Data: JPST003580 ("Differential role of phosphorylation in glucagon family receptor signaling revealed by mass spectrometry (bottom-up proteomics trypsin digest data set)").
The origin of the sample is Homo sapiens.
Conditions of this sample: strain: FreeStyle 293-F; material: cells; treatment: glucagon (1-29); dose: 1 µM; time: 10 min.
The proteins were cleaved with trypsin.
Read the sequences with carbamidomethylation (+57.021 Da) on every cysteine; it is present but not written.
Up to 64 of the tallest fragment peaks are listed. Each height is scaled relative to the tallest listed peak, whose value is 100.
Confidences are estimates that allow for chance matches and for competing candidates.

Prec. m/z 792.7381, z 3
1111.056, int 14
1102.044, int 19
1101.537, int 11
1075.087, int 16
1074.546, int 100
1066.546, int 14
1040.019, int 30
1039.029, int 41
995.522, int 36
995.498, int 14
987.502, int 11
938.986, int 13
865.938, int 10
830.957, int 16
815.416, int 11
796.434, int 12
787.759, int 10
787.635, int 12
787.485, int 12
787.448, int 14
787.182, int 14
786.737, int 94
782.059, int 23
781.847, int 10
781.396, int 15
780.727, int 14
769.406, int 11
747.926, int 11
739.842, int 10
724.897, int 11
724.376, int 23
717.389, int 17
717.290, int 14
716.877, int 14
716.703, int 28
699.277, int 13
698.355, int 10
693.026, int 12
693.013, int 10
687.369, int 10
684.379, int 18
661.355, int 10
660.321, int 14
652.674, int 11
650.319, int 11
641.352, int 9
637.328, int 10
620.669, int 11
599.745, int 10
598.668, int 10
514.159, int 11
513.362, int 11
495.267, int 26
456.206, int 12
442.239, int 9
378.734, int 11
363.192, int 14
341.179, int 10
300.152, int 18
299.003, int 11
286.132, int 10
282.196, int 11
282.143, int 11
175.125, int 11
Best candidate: EVASNSELVQSSRSEVTELRR (very likely)
Modifications: none | Calculated monoisotopic mass: 2375.2041 Da | Precursor mass error: -4.9 ppm | Intensity explained: 39% | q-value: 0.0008 | Taxon: Homo sapiens | Measured neutral mass: 2375.192 Da
Assignments:
1074.546,y19^2
786.737,parent-H2O^3
1039.029,y18^2
995.522,y17^2
495.267,y8^2
724.376,y12^2
1102.044,b20^2 isotope
300.152,b3
717.290,b7
699.277,b7-H2O
282.143,b3-H2O
1101.537,b20^2
693.013,y18^3